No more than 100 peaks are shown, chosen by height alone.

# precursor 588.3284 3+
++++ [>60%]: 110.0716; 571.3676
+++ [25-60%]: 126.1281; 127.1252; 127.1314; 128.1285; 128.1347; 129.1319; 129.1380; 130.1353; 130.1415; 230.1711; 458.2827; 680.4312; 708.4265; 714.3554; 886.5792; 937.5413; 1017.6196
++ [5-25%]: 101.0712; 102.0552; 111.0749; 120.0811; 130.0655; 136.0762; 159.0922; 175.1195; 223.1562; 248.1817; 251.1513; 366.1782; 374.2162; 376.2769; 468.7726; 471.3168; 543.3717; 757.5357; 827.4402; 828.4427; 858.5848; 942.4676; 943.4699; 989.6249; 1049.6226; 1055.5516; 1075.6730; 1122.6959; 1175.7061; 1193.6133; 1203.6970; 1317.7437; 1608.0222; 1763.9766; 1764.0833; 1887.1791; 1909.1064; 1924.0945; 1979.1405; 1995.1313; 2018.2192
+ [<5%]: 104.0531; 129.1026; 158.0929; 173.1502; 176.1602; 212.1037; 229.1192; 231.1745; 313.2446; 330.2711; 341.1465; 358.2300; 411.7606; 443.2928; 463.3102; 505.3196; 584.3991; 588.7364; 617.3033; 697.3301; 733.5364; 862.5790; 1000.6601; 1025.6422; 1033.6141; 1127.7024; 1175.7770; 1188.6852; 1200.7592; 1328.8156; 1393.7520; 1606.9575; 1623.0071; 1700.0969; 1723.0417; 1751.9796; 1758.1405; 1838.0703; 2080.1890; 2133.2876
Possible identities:
1) [TMT6plex]-K[Succinyl]IHIDLPNEQAR (fairly confident)
Modifications: a TMT 6/10/11-plex tag on the N-terminus and succinylation on K1; Elemental formula: C74[13C]4H128N21[15N]O24; Theoretical neutral mass: 1761.9576 Da; Bonds covered: 9 of 11; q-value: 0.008; Protein: 26S proteasome regulatory subunit 10B (PSMC6, P62333); Position in protein: 298-309; Organism: Homo sapiens; Observed mass: 1761.963 Da
Assigned peaks:
- 101.0712: immonium Q
- 102.0552: immonium E
- 110.0716: immonium H
- 111.0749: immonium H isotope
- 126.1281: reporter ion
- 127.1252: reporter ion
- 127.1314: reporter ion
- 128.1285: reporter ion
- 128.1347: reporter ion
- 129.1319: reporter ion
- 129.1380: reporter ion
- 130.1353: reporter ion
- 130.1415: reporter ion
- 158.0929: y1-NH3
- 175.1195: y1
- 212.1037: int(PN)
- 223.1562: int(IH-CO)
- 229.1192: int(ID)
- 230.1711: cleaved tag
- 231.1745: cleaved tag isotope
- 251.1513: int(IH)
- 341.1465: int(PNE)
- 366.1782: int(HID)
- 374.2162: y3
- 458.2827: b1
- 468.7726: b5 2+
- 543.3717: a2
- 571.3676: b2
- 617.3033: y5
- 680.4312: a3
- 697.3301: y6-NH3
- 708.4265: b3
- 714.3554: y6
- 827.4402: y7
- 942.4676: y8
- 1049.6226: b6
- 1055.5516: y9

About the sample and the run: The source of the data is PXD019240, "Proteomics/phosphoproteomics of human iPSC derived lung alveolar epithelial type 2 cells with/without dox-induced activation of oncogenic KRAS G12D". Organism(s): Homo sapiens. The sample: strain: iPSC line with NKX2-1 GFP and SFTPC tdTomato reporters; material: iPSC-derived alveolar epithelial type 2 cells; genotype: doxycycline-inducible KRAS G12D in AAVS1; extract: whole proteome; tmt mix: doxycycline vs vehicle. Proteolysis was carried out with trypsin. These spectra were measured on Q Exactive HF-X. Where isotope peaks gave a fragment's charge, it was converted to its singly charged m/z.